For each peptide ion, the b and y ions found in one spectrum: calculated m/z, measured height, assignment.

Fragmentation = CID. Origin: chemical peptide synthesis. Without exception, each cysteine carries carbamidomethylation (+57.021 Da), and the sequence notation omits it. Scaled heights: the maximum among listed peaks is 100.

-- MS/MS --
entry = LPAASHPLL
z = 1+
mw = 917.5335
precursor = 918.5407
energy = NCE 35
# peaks
(342.239, 6) (y3)
(440.250, 2) (b5)
(479.298, 8) (y4)
(566.330, 6) (y5)
(577.309, 100) (b6)
(637.367, 28) (y6)
(674.362, 6) (b7)
(708.404, 16) (y7)
(787.446, 37) (b8)
(805.457, 13) (y8)

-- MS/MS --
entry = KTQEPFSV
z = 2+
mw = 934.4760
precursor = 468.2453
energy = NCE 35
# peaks
(205.118, 31) (y2)
(230.150, 4) (b2)
(244.129, 1) (b4^2+)
(352.187, 6) (y3)
(358.208, 26) (b3)
(366.190, 4) (b6^2+)
(409.706, 33) (b7^2+)
(449.239, 100) (y4)
(487.251, 84) (b4)
(578.282, 28) (y5)
(584.304, 7) (b5)
(706.341, 5) (y6)
(731.372, 71) (b6)
(807.388, 2) (y7)
(818.404, 60) (b7)

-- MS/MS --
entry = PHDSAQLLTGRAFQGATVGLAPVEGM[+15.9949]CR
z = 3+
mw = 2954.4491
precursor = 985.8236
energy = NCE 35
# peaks
(432.689, 2) (y7^2+)
(539.206, 2) (y4)
(636.274, 1) (b6)
(668.249, 2) (y5)
(697.862, 1) (b13^2+)
(749.358, 2) (b7)
(761.892, 6) (b14^2+)
(790.402, 2) (b15^2+)
(825.921, 11) (b16^2+)
(854.911, 2) (y16^2+)
(862.442, 4) (b8)
(864.370, 50) (y7)
(876.445, 12) (b17^2+)
(925.979, 33) (b18^2+)
(935.407, 21) (y8)
(954.490, 12) (b19^2+)
(963.489, 3) (b9)
(968.480, 5) (y18^2+)
(996.991, 4) (y19^2+)
(1011.032, 36) (b20^2+)
(1046.550, 100) (b21^2+)
(1047.515, 39) (y20^2+)
(1048.491, 9) (y9)
(1104.057, 5) (y21^2+)
(1105.513, 24) (y10)
(1144.611, 3) (b23^2+)
(1160.599, 3) (y22^2+)
(1176.612, 1) (b11)
(1204.581, 5) (y11)
(1209.132, 5) (b24^2+)
(1224.628, 3) (y23^2+)
(1247.649, 1) (b12)
(1260.146, 2) (y24^2+)
(1303.662, 5) (y25^2+)
(1305.629, 4) (y12)
(1361.176, 11) (y26^2+)
(1391.176, 2) (b27^2+)
(1394.718, 1) (b13)
(1433.688, 2) (y14)

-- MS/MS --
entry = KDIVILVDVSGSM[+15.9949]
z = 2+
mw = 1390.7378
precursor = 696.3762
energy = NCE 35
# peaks
(244.129, 2) (b2)
(253.085, 3) (y2)
(310.107, 4) (y3)
(357.213, 3) (b3)
(397.139, 16) (y4)
(456.282, 10) (b4)
(496.207, 7) (y5)
(498.310, 1) (b9^2+)
(541.826, 2) (b10^2+)
(569.366, 43) (b5)
(570.337, 10) (b11^2+)
(611.234, 79) (y6)
(613.853, 9) (b12^2+)
(682.450, 23) (b6)
(710.303, 13) (y7)
(781.518, 100) (b7)
(823.387, 45) (y8)
(896.545, 11) (b8)
(936.471, 15) (y9)
(995.614, 16) (b9)
(1035.539, 3) (y10)
(1082.646, 5) (b10)
(1139.667, 3) (b11)
(1148.623, 1) (y11)
(1226.699, 9) (b12)

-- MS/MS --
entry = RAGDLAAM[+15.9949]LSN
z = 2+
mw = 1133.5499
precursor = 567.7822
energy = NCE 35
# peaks
(220.093, 15) (y2)
(333.177, 15) (y3)
(400.194, 5) (b4)
(401.697, 12) (b8^2+)
(458.239, 22) (b9^2+)
(480.212, 23) (y4)
(501.755, 100) (b10^2+)
(513.278, 10) (b5)
(551.249, 18) (y5)
(584.315, 21) (b6)
(622.286, 6) (y6)
(655.352, 24) (b7)
(735.371, 3) (y7)
(802.388, 44) (b8)
(907.419, 3) (y9)
(915.472, 55) (b9)
(1002.504, 40) (b10)

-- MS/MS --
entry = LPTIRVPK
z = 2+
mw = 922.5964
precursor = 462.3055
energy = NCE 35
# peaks
(211.144, 8) (b2)
(244.166, 10) (y2)
(312.192, 3) (b3)
(340.726, 1) (b6^2+)
(343.234, 3) (y3)
(357.237, 18) (y6^2+)
(389.253, 8) (b7^2+)
(405.763, 100) (y7^2+)
(425.276, 1) (b4)
(499.335, 6) (y4)
(581.377, 4) (b5)
(612.419, 8) (y5)
(680.445, 15) (b6)
(713.467, 32) (y6)
(810.520, 5) (y7)

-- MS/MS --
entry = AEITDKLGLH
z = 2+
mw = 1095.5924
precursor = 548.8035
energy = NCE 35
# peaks
(156.077, 6) (y1)
(201.087, 20) (b2)
(269.161, 6) (y2)
(314.171, 10) (b3)
(326.182, 7) (y3)
(329.674, 1) (b6^2+)
(341.698, 2) (y6^2+)
(392.222, 4) (y7^2+)
(415.219, 6) (b4)
(439.266, 16) (y4)
(448.764, 100) (y8^2+)
(471.269, 22) (b9^2+)
(513.285, 23) (y9^2+)
(530.246, 69) (b5)
(567.361, 16) (y5)
(658.341, 4) (b6)
(682.388, 31) (y6)
(771.425, 4) (b7)
(783.436, 56) (y7)
(828.446, 6) (b8)
(896.520, 19) (y8)
(941.530, 28) (b9)

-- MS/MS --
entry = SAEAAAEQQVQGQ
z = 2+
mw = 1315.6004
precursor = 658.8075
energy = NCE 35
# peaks
(288.119, 7) (b3)
(332.156, 24) (y3)
(359.156, 12) (b4)
(430.193, 29) (b5)
(431.225, 6) (y4)
(501.230, 59) (b6)
(559.283, 42) (y5)
(630.273, 100) (b7)
(687.342, 89) (y6)
(758.332, 31) (b8)
(816.385, 83) (y7)
(886.390, 1) (b9)
(887.422, 53) (y8)
(958.459, 20) (y9)
(985.458, 57) (b10)
(1029.496, 14) (y10)
(1170.539, 44) (b12)

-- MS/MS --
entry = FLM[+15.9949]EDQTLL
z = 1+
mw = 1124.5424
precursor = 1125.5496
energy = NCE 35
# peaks
(408.195, 3) (b3)
(474.292, 2) (y4)
(537.238, 3) (b4)
(652.265, 11) (b5)
(718.362, 3) (y6)
(780.323, 15) (b6)
(865.397, 7) (y7)
(881.371, 24) (b7)
(978.481, 2) (y8)
(994.455, 100) (b8)

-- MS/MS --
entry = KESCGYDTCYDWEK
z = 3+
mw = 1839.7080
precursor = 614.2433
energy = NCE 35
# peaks
(258.145, 4) (b2)
(276.155, 6) (y2)
(345.177, 5) (b3)
(363.150, 5) (b6^2+)
(370.666, 9) (y5^2+)
(420.663, 9) (b7^2+)
(450.681, 25) (y6^2+)
(462.235, 22) (y3)
(471.187, 62) (b8^2+)
(501.205, 40) (y7^2+)
(505.208, 10) (b4)
(551.202, 37) (b9^2+)
(558.719, 11) (y8^2+)
(562.229, 16) (b5)
(577.262, 40) (y4)
(632.734, 12) (b10^2+)
(640.250, 3) (y9^2+)
(668.761, 6) (y10^2+)
(690.248, 19) (b11^2+)
(725.292, 26) (b6)
(740.325, 100) (y5)
(748.776, 3) (y11^2+)
(783.287, 20) (b12^2+)
(792.292, 3) (y12^2+)
(840.319, 24) (b7)
(847.809, 43) (b13^2+)
(856.814, 3) (y13^2+)
(900.356, 42) (y6)
(941.367, 15) (b8)
(1001.403, 13) (y7)
(1101.398, 3) (b9)
(1116.430, 9) (y8)

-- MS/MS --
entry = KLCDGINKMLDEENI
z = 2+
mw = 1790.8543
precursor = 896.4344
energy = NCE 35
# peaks
(375.187, 5) (y3)
(401.200, 2) (b7^2+)
(402.217, 4) (b3)
(465.247, 2) (b8^2+)
(504.230, 6) (y4)
(517.244, 67) (b4)
(530.768, 4) (b9^2+)
(574.265, 5) (b5)
(587.310, 5) (b10^2+)
(609.805, 2) (y10^2+)
(619.257, 6) (y5)
(638.316, 3) (y11^2+)
(644.823, 18) (b11^2+)
(687.349, 28) (b6)
(695.830, 3) (y12^2+)
(709.344, 10) (b12^2+)
(732.341, 12) (y6)
(773.866, 49) (b13^2+)
(775.845, 4) (y13^2+)
(801.392, 18) (b7)
(830.887, 100) (b14^2+)
(832.387, 16) (y14^2+)
(863.382, 18) (y7)
(929.487, 26) (b8)
(991.477, 12) (y8)
(1060.528, 18) (b9)
(1105.519, 23) (y9)
(1173.612, 45) (b10)
(1218.604, 4) (y10)
(1275.625, 79) (y11)
(1288.639, 53) (b11)
(1390.652, 6) (y12)
(1417.681, 17) (b12)
(1546.724, 7) (b13)
(1550.682, 8) (y13)
(1663.767, 4) (y14)